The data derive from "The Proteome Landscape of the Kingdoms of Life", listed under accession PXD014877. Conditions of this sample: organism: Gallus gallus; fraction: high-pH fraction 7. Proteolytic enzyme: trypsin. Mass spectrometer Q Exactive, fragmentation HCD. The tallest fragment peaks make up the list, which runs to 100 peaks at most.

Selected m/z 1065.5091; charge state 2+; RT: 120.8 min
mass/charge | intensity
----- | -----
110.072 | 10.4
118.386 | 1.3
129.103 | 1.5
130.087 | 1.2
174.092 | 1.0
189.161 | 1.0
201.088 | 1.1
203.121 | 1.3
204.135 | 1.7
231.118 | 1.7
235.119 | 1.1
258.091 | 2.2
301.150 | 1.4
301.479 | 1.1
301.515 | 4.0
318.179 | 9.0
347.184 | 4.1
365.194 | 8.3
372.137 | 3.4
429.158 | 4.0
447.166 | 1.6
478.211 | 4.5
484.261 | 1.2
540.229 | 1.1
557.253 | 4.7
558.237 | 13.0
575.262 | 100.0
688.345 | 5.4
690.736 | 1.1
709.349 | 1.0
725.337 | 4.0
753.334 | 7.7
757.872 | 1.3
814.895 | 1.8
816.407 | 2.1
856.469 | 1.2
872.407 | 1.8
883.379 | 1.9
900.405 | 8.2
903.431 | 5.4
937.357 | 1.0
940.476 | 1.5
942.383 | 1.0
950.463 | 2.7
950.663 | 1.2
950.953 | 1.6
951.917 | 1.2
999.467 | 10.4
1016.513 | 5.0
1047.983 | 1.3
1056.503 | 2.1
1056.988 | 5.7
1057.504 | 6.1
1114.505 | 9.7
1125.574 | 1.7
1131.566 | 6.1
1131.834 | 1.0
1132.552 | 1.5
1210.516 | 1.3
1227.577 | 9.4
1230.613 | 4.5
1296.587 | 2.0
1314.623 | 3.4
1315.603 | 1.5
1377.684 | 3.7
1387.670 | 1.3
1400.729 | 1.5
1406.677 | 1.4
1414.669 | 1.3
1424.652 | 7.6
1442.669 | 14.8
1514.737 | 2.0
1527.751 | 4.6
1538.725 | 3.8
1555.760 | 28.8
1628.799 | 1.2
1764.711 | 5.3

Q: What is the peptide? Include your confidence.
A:
#1 VMAEANHFVDLSQIPC(+57.02)NGK (0.99)

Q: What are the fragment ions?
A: y2+ 204.14, y3+ 318.18, y4+ 478.21, y5+ 575.26, y6+ 688.35, y7+ 816.41, y8+ 903.43, y9+ 1016.51, y10+ 1131.57, y11+ 1230.61, y12+ 1377.68, y13+ 1514.74, y13++ 757.87, y14+ 1628.80, y14++ 814.90, y17++ 950.46, b2+ 231.12, b7+ 753.33, b8+ 900.41, b9+ 999.47, b10+ 1114.51, b11+ 1227.58, b12+ 1314.62, b13+ 1442.67, b14+ 1555.76, y1-H2O+ 129.10, y1-NH3+ 130.09, y3-NH3+ 301.15, y5-NH3+ 558.24, b8-NH3+ 883.38, b12-H2O+ 1296.59, b13-H2O+ 1424.65, b14-NH3+ 1538.73, a2+ 203.12, a7+ 725.34, a8+ 872.41, prec-H2O++ 1056.50, prec-NH3++ 1056.99, AE internal 201.09, PC(+57.02) internal 258.09, PC(+57.02)N internal 372.14, PC(+57.02)NG internal 429.16, immonium H 110.07

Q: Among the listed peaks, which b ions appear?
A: b2, b7, b8, b9, b10, b11, b12, b13 and b14.

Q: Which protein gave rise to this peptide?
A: UDP-N-acetylglucosamine--peptide N-acetylglucosaminyltransferase 110 kDa subunit (OGT, A0A8V0YYY4, Gallus gallus), residues 605 to 623.